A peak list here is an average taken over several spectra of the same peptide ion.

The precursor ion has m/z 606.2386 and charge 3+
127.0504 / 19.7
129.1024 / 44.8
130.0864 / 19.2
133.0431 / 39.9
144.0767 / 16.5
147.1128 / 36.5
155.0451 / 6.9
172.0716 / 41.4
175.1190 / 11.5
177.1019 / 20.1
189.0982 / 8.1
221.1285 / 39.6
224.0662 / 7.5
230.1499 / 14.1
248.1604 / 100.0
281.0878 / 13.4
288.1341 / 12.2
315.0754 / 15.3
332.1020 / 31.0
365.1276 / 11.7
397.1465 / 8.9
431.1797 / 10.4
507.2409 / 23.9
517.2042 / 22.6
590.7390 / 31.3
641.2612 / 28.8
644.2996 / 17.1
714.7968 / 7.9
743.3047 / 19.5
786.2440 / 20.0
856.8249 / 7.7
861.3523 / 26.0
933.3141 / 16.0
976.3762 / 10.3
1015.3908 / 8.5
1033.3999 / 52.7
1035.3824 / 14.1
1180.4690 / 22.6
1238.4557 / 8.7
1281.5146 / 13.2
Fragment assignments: 147.1128 [y1+] | 248.1604 [y2+] | 507.2409 [y5+] | 644.2996 [y6+] | 861.3523 [y8+] | 431.1797 [y8++] | 976.3762 [y9+] | 1033.3999 [y10+] | 517.2042 [y10++] | 1180.4690 [y11+] | 590.7390 [y11++] | 1281.5146 [y12+] | 641.2612 [y12++] | 714.7968 [y13++] | 743.3047 [y14++] | 172.0716 [b2+] | 332.1020 [b3+] | 129.1024 [y1-H2O+] | 130.0864 [y1-NH3+] | 230.1499 [y2-H2O+] | 1015.3908 [y10-H2O+] | 155.0451 [b2-NH3+] | 315.0754 [b3-NH3+] | 144.0767 [a2+] | 365.1276 [internal C[Carbamidomethyl]GF] | 397.1465 [internal HGSD] | 133.0431 [imm C(cam)]
Possible sequences:
  NGC[Carbamidomethyl]GFTFGDGC[Carbamidomethyl]HGSDTK (high)
PTMs: carbamidomethylation on C3 and carbamidomethylation on C11 | Theoretical neutral mass: 1815.6941 Da | Matched intensity: 77% | Cleavages seen: 12 of 16 | From protein: Respiratory nitrate reductase 1 beta chain (narH, P11349) | Position in protein: 474-490 | Organism: Escherichia coli

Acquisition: Sample species: Escherichia coli. Ions fragmented via HCD.